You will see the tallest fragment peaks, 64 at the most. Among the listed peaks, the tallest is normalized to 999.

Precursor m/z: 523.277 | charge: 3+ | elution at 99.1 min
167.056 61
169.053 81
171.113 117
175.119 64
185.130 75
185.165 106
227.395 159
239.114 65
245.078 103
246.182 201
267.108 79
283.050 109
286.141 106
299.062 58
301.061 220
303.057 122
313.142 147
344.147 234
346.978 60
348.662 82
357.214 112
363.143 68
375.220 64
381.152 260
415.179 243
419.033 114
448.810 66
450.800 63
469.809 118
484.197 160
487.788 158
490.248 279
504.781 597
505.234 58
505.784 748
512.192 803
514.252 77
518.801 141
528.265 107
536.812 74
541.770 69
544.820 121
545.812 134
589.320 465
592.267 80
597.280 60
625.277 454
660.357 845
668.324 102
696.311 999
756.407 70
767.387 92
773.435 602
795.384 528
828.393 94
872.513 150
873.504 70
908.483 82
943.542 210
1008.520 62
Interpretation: HENMIAVLAVDEVK
ID confidence: confident
Other candidates: nothing close
PTMs: none
Elemental formula: C68H114N18O22S
Calculated mass: 1566.8076 Da
Explained intensity: 63%
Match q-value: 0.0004
Source protein: ATP synthase epsilon chain (atpC, Q04N64)
Protein positions: 38-51
Protein's organism: Streptococcus pneumoniae
Measured neutral mass: 1566.809 Da
Fragment annotation: {"y2": 246.18, "y3": 375.22, "y4": 490.25, "y5": 589.32, "y6": 660.36, "y7": 773.44, "y8": 872.51, "y9": 943.54, "b2": 267.11, "b3": 381.15, "b4": 512.19, "b5": 625.28, "b5^2+": 313.14, "b6": 696.31, "b6^2+": 348.66, "b7": 795.38, "b8": 908.48, "y3-H2O": 357.21, "y7-NH3": 756.41, "b3-H2O": 363.14, "a2": 239.11, "a4": 484.20, "a5": 597.28, "a7": 767.39, "AV internal": 171.11, "IA internal": 185.13, "DE internal": 245.08, "AVD internal": 286.14, "VDE internal": 344.15}

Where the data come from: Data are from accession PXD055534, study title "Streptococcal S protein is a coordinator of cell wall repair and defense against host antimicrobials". Species sampled: Streptococcus pneumoniae D39. The sample: strain: D39; material: cell lysate; medium: C+Y medium; time: exponential phase (OD600 0.2); extract: GFP-Trap pull-down. The protein sample was treated with trypsin for digestion. MS used: Orbitrap Exploris 480.